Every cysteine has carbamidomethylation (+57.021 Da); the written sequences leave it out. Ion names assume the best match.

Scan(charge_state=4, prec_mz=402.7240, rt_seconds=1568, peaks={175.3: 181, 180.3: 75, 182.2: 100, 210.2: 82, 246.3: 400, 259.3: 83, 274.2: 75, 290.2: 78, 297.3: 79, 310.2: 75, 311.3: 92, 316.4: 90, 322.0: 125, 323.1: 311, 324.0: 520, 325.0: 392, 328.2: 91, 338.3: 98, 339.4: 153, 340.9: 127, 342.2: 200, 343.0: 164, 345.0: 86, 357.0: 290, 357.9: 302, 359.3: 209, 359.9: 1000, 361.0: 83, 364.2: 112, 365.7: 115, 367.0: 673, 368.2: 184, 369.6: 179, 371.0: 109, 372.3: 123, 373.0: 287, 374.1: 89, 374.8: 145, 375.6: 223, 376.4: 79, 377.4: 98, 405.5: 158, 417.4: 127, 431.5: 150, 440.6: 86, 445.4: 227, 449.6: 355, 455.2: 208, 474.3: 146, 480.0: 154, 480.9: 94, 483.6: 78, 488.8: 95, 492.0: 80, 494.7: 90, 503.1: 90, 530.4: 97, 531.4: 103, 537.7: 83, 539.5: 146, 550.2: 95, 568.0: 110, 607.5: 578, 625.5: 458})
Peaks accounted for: y1 175.3, y3^2+ 180.3, y2 246.3, y3 359.3, b8^2+ 445.4, y4 474.3, y5 531.4, b10^2+ 539.5, b11^2+ 568.0, y12^2+ 607.5, b12^2+ 625.5
Best match: THRRPGAISTGDIAR, probability 99%
Chemical formula: C66H114N26O21 | Calculated monoisotopic mass: 1606.8652 Da | Precursor error: +1.1 ppm | Bonds covered: 7 of 14 | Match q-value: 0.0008 | Protein match: Large ribosomal subunit protein uL3m (Mrpl3, Q99N95) | Organism: Mus musculus | Residues whose order the peaks leave open: T1-R3, R4-I8, S9-T10

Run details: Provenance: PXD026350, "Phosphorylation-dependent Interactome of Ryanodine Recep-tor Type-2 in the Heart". Species: Mus musculus. Experimental condition: material: heart ventricle lysate; treatment: no antibody (beads only). Enzyme used for proteolysis: trypsin. Instrument and fragmentation method: LTQ Orbitrap Discovery, CID. MS2 resolution: low (0.5 m/z tolerance).